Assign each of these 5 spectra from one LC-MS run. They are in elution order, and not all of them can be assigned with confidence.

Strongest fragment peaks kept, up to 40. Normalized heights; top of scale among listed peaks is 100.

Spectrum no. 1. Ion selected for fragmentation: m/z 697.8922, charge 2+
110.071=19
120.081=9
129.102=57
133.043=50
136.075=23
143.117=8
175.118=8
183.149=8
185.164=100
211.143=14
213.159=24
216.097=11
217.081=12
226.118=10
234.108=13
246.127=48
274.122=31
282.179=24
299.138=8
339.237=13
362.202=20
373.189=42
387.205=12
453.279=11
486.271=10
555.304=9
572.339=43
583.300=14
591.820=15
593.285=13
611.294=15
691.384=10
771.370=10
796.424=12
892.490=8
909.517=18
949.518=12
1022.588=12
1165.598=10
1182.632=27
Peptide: VIC(cam)ILSHPIKNT
Probability: 99%
Modified residues: carbamidomethylation on C3 | Chemical formula: C62H107N17O17S | Theoretical neutral mass: 1393.7752 Da | Precursor mass error: -3.8 ppm | Protein match: Rab GDP dissociation inhibitor beta (GDI2, P50395) | Position in protein: 300-311 | Neutral mass: 1393.770 Da
Assigned peaks: 110.071 [imm. H]; 133.043 [imm. C(cam)]; 183.149 [internal-PI-28]; 185.164 [a2]; 211.143 [internal-PI]; 213.159 [b2]; 216.097 [y2-18]; 217.081 [y2-17]; 234.108 [y2]; 246.127 [internal-IC(cam)-28]; 274.122 [internal-IC(cam)]; 339.237 [internal-PIK]; 362.202 [y3]; 373.189 [b3]; 387.205 [internal-IC(cam)I]; 453.279 [internal-PIKN]; 486.271 [b4]; 555.304 [y5-17]; 572.339 [y5]; 583.300 [y10-17^2]; 591.820 [y10^2]; 691.384 [y6-18]; 796.424 [y7]; 892.490 [y8-17]; 909.517 [y8]; 1022.588 [y9]; 1165.598 [y10-17]; 1182.632 [y10]

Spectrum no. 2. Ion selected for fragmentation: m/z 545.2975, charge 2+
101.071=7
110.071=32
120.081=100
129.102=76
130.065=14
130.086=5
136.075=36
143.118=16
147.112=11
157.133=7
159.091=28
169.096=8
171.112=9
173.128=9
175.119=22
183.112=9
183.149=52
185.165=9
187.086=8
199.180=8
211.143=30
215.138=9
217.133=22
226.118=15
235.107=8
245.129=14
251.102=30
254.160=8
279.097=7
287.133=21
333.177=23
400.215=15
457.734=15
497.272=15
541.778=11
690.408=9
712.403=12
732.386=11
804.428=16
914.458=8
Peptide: FPLTNAIKDA
Probability: 50%
Neutral mass: 1088.580 Da
Assigned peaks: 120.081 [imm. F]; 217.133 [a2]; 245.129 [b2]; 287.133 [internal-TNA]; 333.177 [y3]; 497.272 [internal-PLTNA]; 732.386 [y7]

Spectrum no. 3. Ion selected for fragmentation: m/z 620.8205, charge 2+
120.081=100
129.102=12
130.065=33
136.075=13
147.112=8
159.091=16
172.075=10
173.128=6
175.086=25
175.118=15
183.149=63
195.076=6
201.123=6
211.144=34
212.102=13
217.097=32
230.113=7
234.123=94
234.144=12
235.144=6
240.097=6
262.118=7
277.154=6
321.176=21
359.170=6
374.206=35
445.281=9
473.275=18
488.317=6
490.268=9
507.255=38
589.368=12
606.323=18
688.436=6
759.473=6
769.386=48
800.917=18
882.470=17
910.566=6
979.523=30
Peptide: NFPIYVWSSK
Probability: 99%
Modified residues: none | Chemical formula: C61H85N13O15 | Theoretical neutral mass: 1239.6288 Da | Precursor mass error: -1.9 ppm | Protein match: Endoplasmin (HSP90B1, P14625) | Position in protein: 276-285 | Neutral mass: 1239.626 Da
Assigned peaks: 120.081 [imm. F]; 129.102 [y1-18]; 136.075 [imm. Y]; 147.112 [y1]; 159.091 [imm. W]; 183.149 [internal-PI-28]; 211.144 [internal-PI]; 234.123 [a2]; 234.144 [y2]; 262.118 [b2]; 277.154 [internal-IY]; 321.176 [y3]; 359.170 [b3]; 374.206 [internal-PIY]; 473.275 [internal-PIYV]; 490.268 [y8^2]; 507.255 [y4]; 606.323 [y5]; 769.386 [y6]; 882.470 [y7]; 979.523 [y8]

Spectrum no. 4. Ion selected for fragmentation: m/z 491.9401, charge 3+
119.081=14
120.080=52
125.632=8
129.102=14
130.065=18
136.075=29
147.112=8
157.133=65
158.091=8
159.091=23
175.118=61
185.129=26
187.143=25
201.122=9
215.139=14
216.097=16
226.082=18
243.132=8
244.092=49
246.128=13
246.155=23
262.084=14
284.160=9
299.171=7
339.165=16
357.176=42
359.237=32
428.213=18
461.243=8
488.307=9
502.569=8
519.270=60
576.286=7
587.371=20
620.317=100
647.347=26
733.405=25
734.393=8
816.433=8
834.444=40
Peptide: ALNELVTLTC(cam)LAR
Probability: 99%
Modified residues: carbamidomethylation on C10 | Chemical formula: C63H112N18O20S | Theoretical neutral mass: 1472.8021 Da | Precursor mass error: -2.5 ppm | Neutral mass: 1472.798 Da
Assigned peaks: 157.133 [a2]; 158.091 [y1-17]; 175.118 [y1]; 185.129 [b2]; 187.143 [internal-TL-28]; 201.122 [internal-VT]; 215.139 [internal-TL]; 216.097 [internal-NE-28]; 226.082 [internal-NE-18]; 243.132 [internal-EL]; 244.092 [internal-NE]; 246.155 [y2]; 262.084 [internal-TC(cam)]; 299.171 [b3]; 339.165 [internal-LNE-18]; 357.176 [internal-LNE]; 359.237 [y3]; 428.213 [b4]; 519.270 [y4]; 620.317 [y5]; 733.405 [y6]; 816.433 [y7-18]; 834.444 [y7]

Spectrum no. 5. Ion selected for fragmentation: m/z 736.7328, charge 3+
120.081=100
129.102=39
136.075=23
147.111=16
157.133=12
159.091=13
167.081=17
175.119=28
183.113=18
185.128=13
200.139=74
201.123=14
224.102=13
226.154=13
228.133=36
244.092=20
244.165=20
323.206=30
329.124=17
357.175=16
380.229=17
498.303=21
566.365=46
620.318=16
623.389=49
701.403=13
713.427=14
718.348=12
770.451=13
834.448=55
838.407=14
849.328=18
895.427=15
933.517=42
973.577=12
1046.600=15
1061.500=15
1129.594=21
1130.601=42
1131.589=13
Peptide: C(cam)PAPE(cam)LLGGPSVFLFPPKPK
Probability: 35%
Neutral mass: 2207.177 Da
Assigned peaks: 120.081 [imm. F]; 129.102 [y1-18]; 147.111 [y1]; 226.154 [y2-18]; 228.133 [internal-LGG]; 244.165 [y2]; 323.206 [internal-PPK]; 329.124 [b3]; 566.365 [y5]; 713.427 [y6]; 838.407 [b7]; 895.427 [b8]; 973.577 [y8]

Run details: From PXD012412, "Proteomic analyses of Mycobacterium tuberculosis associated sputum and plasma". The study covers Mycobacterium tuberculosis and Homo sapiens. Proteomic survey of sputum and blood plasma from people with active tuberculosis, latent tuberculosis and healthy individuals, aiming to find biomarkers that distinguish infection outcomes. Conditions of this sample: extract: FASP tryptic digest. The digest was prepared with trypsin. Run on Q Exactive, fragmented with HCD.